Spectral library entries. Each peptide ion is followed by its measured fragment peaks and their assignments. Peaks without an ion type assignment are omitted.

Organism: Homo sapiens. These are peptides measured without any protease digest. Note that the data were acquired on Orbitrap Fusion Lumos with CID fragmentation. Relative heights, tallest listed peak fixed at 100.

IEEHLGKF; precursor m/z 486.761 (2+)
166.0869 19 y1
215.1394 53 a2
243.1342 50 b2
351.2032 39 y3
356.6933 18 y6-H2O^2
365.6986 17 y6^2
404.2225 79 b7^2
421.2156 23 y7-H2O^2
464.2889 24 y4
509.2372 22 b4
594.3279 5 a5
601.3489 43 y5
622.3215 53 b5
679.3438 23 b6
712.3820 30 y6-H2O
730.3907 100 y6
807.4382 44 b7
859.4344 27 y7
Certainty: 99%

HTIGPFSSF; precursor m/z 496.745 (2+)
166.0859 42 y1
253.1180 32 y2
340.1486 23 y3
405.2002 44 b8-H2O^2
409.2174 8 b4
584.2728 5 y5
641.2932 13 y6
653.3401 42 b6
722.3539 4 b7-H2O
740.3704 59 b7
809.3895 18 b8-H2O
827.4027 100 b8
Certainty: 99%

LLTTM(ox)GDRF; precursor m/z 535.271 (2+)
199.1801 19 a2
227.1747 16 b2
322.1857 8 y2
328.2209 4 b3
411.2588 4 b4-H2O
413.1799 27 y7-H2O^2
422.1868 21 y7^2
437.2135 3 y3
443.7252 15 b8-H2O^2
452.7285 13 b8^2
469.7241 17 y8-H2O^2
478.7277 3 y8^2
494.2313 20 y4
503.2704 7 precursor-CH4SO^2
576.3024 4 b5
641.2699 18 y5
742.3175 25 y6
748.3520 4 b7
843.3650 100 y7
904.4602 3 b8
956.4449 3 y8
Certainty: 99%

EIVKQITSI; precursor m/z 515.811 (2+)
189.0873 11 int. TS
201.1236 5 y2-H2O
215.1393 8 a2
219.1344 57 y2
243.1337 8 b2
302.1714 7 y3-H2O
320.1820 64 y3
324.1919 18 b3-H2O
342.2029 2 b3
394.7485 12 y7^2
397.7434 6 b7-H2O^2
433.2654 10 y4
441.2583 11 b8-H2O^2
450.2641 6 b8^2
452.2875 11 b4-H2O
561.3248 20 y5
580.3471 7 b5-H2O
689.4210 47 y6
693.4318 100 b6-H2O
711.4414 23 b6
788.4895 34 y7
794.4792 84 b7-H2O
812.4892 35 b7
881.5110 39 b8-H2O
899.5250 11 b8
Certainty: 99%